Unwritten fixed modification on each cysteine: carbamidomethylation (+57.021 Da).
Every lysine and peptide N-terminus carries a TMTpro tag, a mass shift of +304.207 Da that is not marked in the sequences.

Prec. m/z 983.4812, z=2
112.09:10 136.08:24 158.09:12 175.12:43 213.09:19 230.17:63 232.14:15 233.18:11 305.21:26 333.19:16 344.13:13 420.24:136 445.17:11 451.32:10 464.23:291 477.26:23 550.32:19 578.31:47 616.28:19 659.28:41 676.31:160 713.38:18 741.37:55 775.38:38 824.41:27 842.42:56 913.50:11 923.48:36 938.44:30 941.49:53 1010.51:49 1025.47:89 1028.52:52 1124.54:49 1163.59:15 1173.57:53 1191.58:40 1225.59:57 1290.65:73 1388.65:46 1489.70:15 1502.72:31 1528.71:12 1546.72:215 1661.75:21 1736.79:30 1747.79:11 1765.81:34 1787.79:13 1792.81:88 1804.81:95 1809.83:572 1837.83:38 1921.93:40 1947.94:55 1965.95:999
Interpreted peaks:
ion	m/z
y1+ +R	175.12
y2+ +G	232.14
y3+ +T	333.19
y4+ +M	464.23
y6+ +PD	676.31
y7+ +V	775.38
y8+ +Y	938.44
y9+ +S	1025.47
y10+ +V	1124.54
y11+ +T	1225.59
y12+ +Y	1388.65
y13+ +T	1489.70
y14+ +G	1546.72
b1+ +D	420.24
b2+ +G	477.26
b3+ +T	578.31
b4+ +Y	741.37
b5+ +T	842.42
b6+ +V	941.49
b7+ +S	1028.52
b8+ +Y	1191.58
b9+ +V	1290.65
b11+ +PD	1502.72
y1-NH3+	158.09
y6-NH3+	659.28
y14-H2O+	1528.71
b5-H2O+	824.41
b6-H2O+	923.48
b7-H2O+	1010.51
b8-H2O+	1173.57
a3+	550.32
a4+	713.38
a6+	913.50
a8+	1163.59
prec+	1965.95
int(PD)	213.09
int(PDM)	344.13
int(PDMT)	445.17
Imm-R-NH3	112.09
Imm-Y	136.08
intact tag	305.21
Likeliest peptide: DGTYTVSYVPDMTGR
Match probability: 99%
Modified residues: only the fixed ones
Explained intensity: 73%
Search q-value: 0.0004

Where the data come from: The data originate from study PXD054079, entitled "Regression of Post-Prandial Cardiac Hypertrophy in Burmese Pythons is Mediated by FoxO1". The material is from Python bivittatus. Digestion was done with trypsin. Instrument used: Q Exactive HF-X. Where isotope peaks gave a fragment's charge, it was converted to its singly charged m/z.